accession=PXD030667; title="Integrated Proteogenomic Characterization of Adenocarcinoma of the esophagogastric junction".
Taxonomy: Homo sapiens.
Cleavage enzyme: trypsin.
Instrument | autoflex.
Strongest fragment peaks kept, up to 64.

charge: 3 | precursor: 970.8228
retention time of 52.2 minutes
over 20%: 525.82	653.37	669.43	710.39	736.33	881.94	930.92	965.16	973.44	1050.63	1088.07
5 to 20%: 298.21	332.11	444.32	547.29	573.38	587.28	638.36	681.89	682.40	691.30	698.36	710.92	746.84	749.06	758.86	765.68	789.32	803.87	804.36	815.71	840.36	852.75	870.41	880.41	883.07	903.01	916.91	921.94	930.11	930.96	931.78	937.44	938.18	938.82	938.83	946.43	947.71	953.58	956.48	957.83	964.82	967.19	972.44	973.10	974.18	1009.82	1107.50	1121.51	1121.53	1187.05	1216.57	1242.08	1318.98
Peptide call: LKGS(ph)GGGVPGGSETGGLGGPGTPGGGLPQLALK
Estimated confidence: probable, 90%
Chemical formula: C122H205N36O44P
Bond coverage: 9 of 32
Protein match: Peroxisomal membrane protein 11B (PEX11B, O96011)
Position in protein: 157-189
Neutral mass: 2909.447 Da
Assignments: y4 = 444.32; y6 = 669.43; y10 = 953.58; y11 = 1050.63; y11(2+) = 525.82; y14(2+) = 653.37; y15(2+) = 681.89; y16(2+) = 710.39; y25(2+) = 1088.07; b8 = 736.33; b21(2+) = 880.41; b22(2+) = 930.92; b27(2+) = 1121.53; b8-H3PO4 = 638.36; b22-H3PO4(2+) = 881.94; b22-H2O(2+) = 921.94; precursor-H3PO4(3+) = 938.18; precursor-H2O(3+) = 964.82; precursor-NH3(3+) = 965.16; int LAL = 298.21